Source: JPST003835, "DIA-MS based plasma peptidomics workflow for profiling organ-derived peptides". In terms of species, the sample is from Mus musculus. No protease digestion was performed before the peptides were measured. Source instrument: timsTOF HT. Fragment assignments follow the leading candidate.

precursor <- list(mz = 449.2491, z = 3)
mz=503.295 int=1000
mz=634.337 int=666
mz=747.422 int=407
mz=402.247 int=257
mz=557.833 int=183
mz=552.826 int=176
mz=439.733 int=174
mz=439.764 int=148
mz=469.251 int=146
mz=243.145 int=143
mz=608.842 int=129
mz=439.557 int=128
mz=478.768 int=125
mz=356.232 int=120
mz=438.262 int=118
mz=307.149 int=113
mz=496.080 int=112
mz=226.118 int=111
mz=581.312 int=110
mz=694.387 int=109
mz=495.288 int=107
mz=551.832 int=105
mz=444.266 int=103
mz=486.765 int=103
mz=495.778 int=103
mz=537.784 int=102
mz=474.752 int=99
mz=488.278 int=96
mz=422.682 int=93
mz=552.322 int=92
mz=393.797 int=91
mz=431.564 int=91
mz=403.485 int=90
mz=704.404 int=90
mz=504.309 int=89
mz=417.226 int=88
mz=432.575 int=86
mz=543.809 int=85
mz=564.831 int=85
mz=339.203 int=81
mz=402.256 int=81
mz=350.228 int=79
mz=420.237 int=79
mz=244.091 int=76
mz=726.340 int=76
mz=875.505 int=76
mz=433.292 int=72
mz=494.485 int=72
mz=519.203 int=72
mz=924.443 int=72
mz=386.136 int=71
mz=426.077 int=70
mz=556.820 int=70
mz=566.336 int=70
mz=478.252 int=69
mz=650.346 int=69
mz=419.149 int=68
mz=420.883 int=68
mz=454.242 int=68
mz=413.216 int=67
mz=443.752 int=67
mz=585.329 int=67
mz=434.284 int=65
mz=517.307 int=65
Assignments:
402.247 y3
503.295 y4
634.337 y5
747.422 y6
875.505 y7
438.262 y7++
495.288 y8++
551.832 y9++
608.842 y10++
244.091 b2
243.145 y4-H2O++
486.765 y8-NH3++
581.312 b5-H2O
694.387 b6-H2O
413.216 b7-H2O++
356.232 internal LNK
Proposed peptide: ENLNKLMTNLR
Confidence in the match: high
Elemental formula: C56H100N18O18S
Mass error: +5.3 ppm
Cleavages seen: 8 of 10
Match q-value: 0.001
Residues whose order the peaks leave open: N9-R11